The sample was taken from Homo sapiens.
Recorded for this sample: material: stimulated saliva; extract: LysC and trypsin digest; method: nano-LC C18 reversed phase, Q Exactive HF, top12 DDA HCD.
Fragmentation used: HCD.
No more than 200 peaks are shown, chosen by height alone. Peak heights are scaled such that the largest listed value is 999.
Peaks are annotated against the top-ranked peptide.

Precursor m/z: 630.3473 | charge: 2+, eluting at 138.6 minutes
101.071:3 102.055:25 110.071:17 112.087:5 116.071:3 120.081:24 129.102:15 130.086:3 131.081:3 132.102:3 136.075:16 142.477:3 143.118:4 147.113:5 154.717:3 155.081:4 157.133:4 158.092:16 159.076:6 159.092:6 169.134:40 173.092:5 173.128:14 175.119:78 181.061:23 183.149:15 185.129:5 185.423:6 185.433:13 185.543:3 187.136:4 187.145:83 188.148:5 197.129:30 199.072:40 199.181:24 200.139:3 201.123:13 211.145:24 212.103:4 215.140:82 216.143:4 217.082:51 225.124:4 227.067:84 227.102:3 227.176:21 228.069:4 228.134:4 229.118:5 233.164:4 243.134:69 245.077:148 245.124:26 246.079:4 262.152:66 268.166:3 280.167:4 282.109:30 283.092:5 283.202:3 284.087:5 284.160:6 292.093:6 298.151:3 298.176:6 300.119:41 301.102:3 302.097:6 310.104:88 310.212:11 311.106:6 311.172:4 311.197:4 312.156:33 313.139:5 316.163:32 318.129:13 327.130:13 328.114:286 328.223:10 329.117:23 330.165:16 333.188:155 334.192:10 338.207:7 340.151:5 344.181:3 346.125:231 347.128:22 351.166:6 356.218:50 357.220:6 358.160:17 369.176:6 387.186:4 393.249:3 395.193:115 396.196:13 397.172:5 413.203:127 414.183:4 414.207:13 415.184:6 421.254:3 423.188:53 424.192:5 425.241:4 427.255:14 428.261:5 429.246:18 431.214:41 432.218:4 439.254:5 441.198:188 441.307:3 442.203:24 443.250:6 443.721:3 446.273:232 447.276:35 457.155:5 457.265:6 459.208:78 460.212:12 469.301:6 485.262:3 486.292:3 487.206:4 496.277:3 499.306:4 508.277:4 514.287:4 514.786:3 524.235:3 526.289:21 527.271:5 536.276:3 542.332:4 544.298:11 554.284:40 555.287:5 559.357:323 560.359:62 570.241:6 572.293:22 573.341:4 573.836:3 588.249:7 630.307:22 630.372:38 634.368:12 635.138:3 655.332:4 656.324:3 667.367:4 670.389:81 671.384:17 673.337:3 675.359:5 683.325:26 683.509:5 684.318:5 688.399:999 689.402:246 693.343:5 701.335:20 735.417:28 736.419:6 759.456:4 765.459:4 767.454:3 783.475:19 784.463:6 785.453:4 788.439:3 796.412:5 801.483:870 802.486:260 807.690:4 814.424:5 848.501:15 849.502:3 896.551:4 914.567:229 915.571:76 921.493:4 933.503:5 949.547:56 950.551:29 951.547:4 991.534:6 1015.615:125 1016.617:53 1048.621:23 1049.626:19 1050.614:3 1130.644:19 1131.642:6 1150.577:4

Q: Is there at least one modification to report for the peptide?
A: No modifications to list.

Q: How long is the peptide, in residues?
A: 11 residues long.

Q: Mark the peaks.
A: 102.055 a1 | 112.087 imm(R-NH3) | 131.081 int. AS-CO | 157.133 int. LA-CO | 158.092 y1-NH3 | 159.076 int. AS | 175.119 y1 | 185.129 int. LA | 187.145 int. TL-CO | 188.148 int. TL-CO 13C | 197.129 int. TL-H2O | 199.181 int. LI-CO | 215.140 int. TL | 216.143 int. TL 13C | 217.082 a2 | 225.124 int. IE-H2O | 227.067 b2-H2O | 227.176 int. LI | 228.069 b2-H2O 13C | 243.134 int. IE | 245.077 b2 | 245.124 y2-NH3 | 246.079 b2 13C | 262.152 y2 | 310.212 int. TLI-H2O | 312.156 int. DTL-H2O | 316.163 y3-NH3 | 318.129 a3 | 328.114 b3-H2O | 328.223 int. TLI | 329.117 b3-H2O 13C | 330.165 int. DTL | 333.188 y3 | 334.192 y3 13C | 338.207 int. LIE-H2O | 346.125 b3 | 347.128 b3 13C | 356.218 int. LIE | 357.220 int. LIE 13C | 427.255 int. EILA | 428.261 y4-H2O | 429.246 y4-NH3 | 431.214 a4 | 432.218 a4 13C | 441.198 b4-H2O | 442.203 b4-H2O 13C | 443.250 int. DTLI | 446.273 y4 | 447.276 y4 13C | 457.265 int. TLIE | 459.208 b4 | 460.212 b4 13C | 469.301 int. LIEI | 499.306 y9-H2O²⁺ | 542.332 y5-NH3 | 544.298 a5 | 554.284 b5-H2O | 555.287 b5-H2O 13C | 559.357 y5 | 560.359 y5 13C | 572.293 b5 | 670.389 y6-H2O | 673.337 a6 | 683.325 b6-H2O | 688.399 y6 | 689.402 y6 13C | 701.335 b6 | 783.475 y7-H2O | 784.463 y7-NH3 | 796.412 b7-H2O | 801.483 y7 | 802.486 y7 13C | 814.424 b7 | 896.551 y8-H2O | 914.567 y8 | 915.571 y8 13C | 1015.615 y9 | 1016.617 y9 13C | 1130.644 y10 | 1131.642 y10 13C

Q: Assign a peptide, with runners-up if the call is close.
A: EDTLIEILASR
Match confidence: 99%